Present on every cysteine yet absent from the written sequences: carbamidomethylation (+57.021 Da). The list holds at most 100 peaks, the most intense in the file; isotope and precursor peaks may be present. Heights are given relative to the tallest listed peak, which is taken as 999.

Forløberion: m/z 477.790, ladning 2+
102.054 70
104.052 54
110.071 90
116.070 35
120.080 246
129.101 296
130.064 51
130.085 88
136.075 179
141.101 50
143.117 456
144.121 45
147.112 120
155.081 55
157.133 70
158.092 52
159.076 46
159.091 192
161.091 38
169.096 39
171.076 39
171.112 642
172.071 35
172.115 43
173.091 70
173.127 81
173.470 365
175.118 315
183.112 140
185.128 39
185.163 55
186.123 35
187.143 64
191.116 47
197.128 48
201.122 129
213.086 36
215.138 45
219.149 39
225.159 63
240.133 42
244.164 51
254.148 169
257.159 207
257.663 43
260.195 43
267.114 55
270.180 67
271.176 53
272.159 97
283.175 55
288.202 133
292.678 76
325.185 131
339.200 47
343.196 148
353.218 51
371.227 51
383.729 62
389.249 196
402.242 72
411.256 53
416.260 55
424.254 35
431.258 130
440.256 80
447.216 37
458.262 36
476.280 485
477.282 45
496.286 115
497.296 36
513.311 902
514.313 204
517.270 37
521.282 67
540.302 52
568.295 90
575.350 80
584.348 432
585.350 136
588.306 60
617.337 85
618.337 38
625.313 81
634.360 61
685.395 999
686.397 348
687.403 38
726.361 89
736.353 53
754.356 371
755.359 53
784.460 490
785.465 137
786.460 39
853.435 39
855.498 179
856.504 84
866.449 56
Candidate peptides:
1) VAVTAPGLAR [almost certain]
PTMs: none
Elemental formula: C42H75N13O12
Calculated mass: 953.5658 Da
Precursor neutral mass: 953.565 Da
Residues the ladder does not order: G7-A9
Annotated peaks:
mz,ion
175.118,y1
416.260,y4
513.311,y5
257.159,y5 2+
584.348,y6
292.678,y6 2+
685.395,y7
784.460,y8
855.498,y9
171.112,b2
270.180,b3
371.227,b4
158.092,y1-NH3
496.286,y5-NH3
383.729,y8-H2O 2+
353.218,b4-H2O
424.254,b5-H2O
143.117,a2
141.101,internal AP-CO
155.081,internal PG
157.133,internal LA-CO
169.096,internal AP
173.091,internal TA
173.127,internal VT-CO
183.112,internal VT-H2O
185.128,internal LA
201.122,internal VT
254.148,internal AVT-H2O
272.159,internal AVT
339.200,internal APGL
343.196,internal AVTA
144.121,a2 13C
172.115,b2 13C
257.663,y5 2+ 13C
514.313,y5 13C
585.350,y6 13C
686.397,y7 13C
687.403,y7 13C2
785.465,y8 13C
856.504,y9 13C

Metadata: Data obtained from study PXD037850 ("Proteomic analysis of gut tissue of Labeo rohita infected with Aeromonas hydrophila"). The sample was sourced from Labeo rohita. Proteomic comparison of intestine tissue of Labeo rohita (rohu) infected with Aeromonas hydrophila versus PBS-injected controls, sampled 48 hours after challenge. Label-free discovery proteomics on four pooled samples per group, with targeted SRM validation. Recorded for this sample: material: intestine tissue; treatment: vehicle (PBS injection); time: 48 hours post infection. The protein sample was treated with trypsin for digestion. Fragmentation by HCD; spectra measured on Orbitrap Fusion.